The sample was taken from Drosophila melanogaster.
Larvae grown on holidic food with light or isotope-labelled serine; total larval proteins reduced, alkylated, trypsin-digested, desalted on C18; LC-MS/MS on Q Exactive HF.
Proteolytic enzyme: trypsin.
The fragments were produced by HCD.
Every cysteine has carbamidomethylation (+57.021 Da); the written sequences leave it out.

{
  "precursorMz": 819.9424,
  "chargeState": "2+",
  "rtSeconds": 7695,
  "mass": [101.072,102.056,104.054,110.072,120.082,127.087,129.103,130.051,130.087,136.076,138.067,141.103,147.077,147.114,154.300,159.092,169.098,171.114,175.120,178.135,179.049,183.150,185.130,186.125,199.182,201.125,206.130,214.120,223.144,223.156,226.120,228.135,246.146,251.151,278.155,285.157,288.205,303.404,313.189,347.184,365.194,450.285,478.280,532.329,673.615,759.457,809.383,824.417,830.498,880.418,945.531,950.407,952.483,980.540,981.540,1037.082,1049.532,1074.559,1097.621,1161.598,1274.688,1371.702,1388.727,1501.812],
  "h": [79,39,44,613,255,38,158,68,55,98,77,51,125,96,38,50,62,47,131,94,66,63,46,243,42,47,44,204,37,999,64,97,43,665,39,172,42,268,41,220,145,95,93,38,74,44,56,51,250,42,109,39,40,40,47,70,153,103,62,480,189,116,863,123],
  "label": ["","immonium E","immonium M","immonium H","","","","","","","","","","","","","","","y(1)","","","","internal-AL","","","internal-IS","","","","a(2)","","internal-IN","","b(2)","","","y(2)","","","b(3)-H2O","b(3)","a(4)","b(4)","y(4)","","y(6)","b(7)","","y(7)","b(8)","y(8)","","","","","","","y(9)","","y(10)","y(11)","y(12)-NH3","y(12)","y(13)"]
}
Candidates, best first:
1. HINISEDALNMLIR, secure, 99%
Molecular formula: C70H119N21O22S; Bond coverage: 11 of 13; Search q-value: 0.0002; From protein: Lon protease homolog, mitochondrial (Lon, Q7KUT2); Location: 729-742; Protein's organism: Drosophila melanogaster; Order not shown by the fragments: L9-N10, M11-L12